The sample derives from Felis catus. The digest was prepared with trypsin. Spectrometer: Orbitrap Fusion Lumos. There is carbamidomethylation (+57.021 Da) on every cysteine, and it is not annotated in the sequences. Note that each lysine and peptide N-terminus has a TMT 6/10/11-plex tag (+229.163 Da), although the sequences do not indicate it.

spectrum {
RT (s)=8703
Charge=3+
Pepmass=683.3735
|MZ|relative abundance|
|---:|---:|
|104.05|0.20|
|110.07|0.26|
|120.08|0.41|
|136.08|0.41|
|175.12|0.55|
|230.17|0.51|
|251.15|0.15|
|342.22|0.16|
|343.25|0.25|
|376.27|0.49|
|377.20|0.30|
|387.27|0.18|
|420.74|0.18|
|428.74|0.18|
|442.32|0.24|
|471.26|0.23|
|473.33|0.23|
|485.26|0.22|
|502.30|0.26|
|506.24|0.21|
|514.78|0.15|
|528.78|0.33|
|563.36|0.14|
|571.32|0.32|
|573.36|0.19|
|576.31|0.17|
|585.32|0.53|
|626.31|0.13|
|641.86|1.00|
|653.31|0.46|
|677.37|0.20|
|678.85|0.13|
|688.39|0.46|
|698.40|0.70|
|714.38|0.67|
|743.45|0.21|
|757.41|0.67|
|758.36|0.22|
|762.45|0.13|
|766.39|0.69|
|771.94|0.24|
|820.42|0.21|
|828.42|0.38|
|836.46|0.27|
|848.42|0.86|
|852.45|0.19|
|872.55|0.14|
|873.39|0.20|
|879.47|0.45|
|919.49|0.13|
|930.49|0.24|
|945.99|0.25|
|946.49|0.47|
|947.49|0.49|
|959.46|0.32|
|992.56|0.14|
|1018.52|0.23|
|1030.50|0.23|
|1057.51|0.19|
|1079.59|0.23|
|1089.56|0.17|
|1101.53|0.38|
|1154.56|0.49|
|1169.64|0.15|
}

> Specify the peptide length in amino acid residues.
The peptide has 15 residues.

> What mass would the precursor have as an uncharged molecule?
Using (m/z − 1.00728) × 3, the mass is 2047.099 Da.

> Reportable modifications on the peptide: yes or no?
None to report.

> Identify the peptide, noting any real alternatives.
#1 DRPIEESLLLFEAMR: 0.99

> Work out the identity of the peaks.
175.12 y1 +R; 377.20 y3 +AM; 506.24 y4 +E; 653.31 y5 +F; 766.39 y6 +L; 879.47 y7 +L; 992.56 y8 +L; 1079.59 y9 +S; 852.45 y14²⁺; 251.15 b2²⁺ +DR; 420.74 b5²⁺ +PIE; 485.26 b6²⁺ +E; 528.78 b7²⁺ +S; 1169.64 b8 +L; 585.32 b8²⁺; 641.86 b9²⁺ +L; 698.40 b10²⁺ +L; 771.94 b11²⁺ +F; 836.46 b12²⁺ +E; 576.31 b8-H2O²⁺; 677.37 precursor-H2O³⁺; 104.05 M immonium; 120.08 F immonium; 230.17 whole tag

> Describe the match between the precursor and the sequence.
Using the theoretical m/z of 683.3731, one obtains an error of +0.6 ppm.

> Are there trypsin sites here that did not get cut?
No site was missed.

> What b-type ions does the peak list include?
b2, b5, b6, b7, b8, b9, b10, b11 and b12.